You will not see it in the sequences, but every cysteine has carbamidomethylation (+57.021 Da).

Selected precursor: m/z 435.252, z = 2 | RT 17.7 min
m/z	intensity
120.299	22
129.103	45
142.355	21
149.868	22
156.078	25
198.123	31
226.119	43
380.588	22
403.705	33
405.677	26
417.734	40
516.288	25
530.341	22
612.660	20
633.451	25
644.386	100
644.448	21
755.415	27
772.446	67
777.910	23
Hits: {"PQNVQRK": "very strong, 99%"}
Mods: none
Theoretical neutral mass: 868.4879 Da
Explained intensity: 51%
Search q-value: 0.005
Protein's organism: Trichoplusia ni
Neutral mass: 868.489 Da
Order not shown by the fragments: V4-K7
Assignments:
129.103: y1-H2O
198.123: a2
226.119: b2
530.341: y4
644.386: y5
755.415: y6-NH3
772.446: y6

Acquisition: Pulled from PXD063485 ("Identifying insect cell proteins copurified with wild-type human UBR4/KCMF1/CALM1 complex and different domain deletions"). The material is from Trichoplusia ni. Conditions of this sample: strain: High Five cells; material: purified recombinant human UBR4/KCMF1/CALM1 complex with copurified insect proteins; extract: HisTrap affinity and size-exclusion purification. Cleaved with Asp-N. Spectra from Orbitrap Exploris 480, fragmentation method HCD.